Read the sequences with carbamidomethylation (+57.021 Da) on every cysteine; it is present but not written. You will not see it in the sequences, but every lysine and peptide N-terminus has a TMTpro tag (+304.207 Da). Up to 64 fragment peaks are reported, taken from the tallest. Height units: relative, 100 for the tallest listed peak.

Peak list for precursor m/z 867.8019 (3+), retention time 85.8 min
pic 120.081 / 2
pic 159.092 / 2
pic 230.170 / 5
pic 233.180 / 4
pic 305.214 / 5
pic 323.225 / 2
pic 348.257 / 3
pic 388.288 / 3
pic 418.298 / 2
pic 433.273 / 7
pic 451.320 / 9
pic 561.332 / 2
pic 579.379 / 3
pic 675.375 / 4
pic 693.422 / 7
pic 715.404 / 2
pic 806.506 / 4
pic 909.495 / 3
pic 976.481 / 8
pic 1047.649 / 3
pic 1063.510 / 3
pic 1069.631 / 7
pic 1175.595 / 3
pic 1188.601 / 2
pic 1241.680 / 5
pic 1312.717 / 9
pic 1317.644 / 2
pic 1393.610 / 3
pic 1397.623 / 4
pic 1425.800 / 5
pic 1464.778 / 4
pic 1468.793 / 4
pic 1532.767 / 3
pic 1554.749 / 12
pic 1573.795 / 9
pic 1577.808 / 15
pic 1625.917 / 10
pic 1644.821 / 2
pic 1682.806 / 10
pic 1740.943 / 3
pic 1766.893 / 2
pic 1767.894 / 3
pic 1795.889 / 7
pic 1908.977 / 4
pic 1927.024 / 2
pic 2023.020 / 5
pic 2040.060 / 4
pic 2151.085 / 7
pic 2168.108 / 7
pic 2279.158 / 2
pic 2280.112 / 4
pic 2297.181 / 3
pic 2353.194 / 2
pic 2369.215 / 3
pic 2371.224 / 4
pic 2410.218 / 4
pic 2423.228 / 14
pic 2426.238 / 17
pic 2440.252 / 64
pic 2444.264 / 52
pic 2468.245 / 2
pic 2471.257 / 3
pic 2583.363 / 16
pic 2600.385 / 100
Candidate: QQNWDSLIAGDQLINQK, carrying a sodium ion in place of a proton (+21.982 Da) at an undetermined site (probable, 90%)
From protein: Synaptojanin-1 (Synj1, Q62910) | Observed mass: 2600.384 Da
Ions assigned: immonium W (159.09) | cleaved tag (305.21) | b1 (433.27) | y1 (451.32) | b2 (561.33) | y2 (579.38) | b3 (675.38) | y3 (693.42) | y4 (806.51) | b5 (976.48) | y6 (1047.65) | b6 (1063.51) | y8 (1241.68) | y9 (1312.72) | y10 (1425.80) | b11 (1554.75) | y12 (1625.92) | b12 (1682.81) | y13 (1740.94) | a13 (1767.89) | b13 (1795.89) | b14 (1908.98) | y14 (1927.02) | b15 (2023.02) | b16 (2151.09)

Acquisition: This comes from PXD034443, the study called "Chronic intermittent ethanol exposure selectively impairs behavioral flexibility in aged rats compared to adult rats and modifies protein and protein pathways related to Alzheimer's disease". Material from Rattus norvegicus was analysed. Experimental condition: material: hippocampus; time: aged (70 weeks old at start); tmt mix: ethanol gavage and water gavage rats; fraction: 4. The proteins underwent trypsin digestion. Note that the instrument was Q Exactive HF.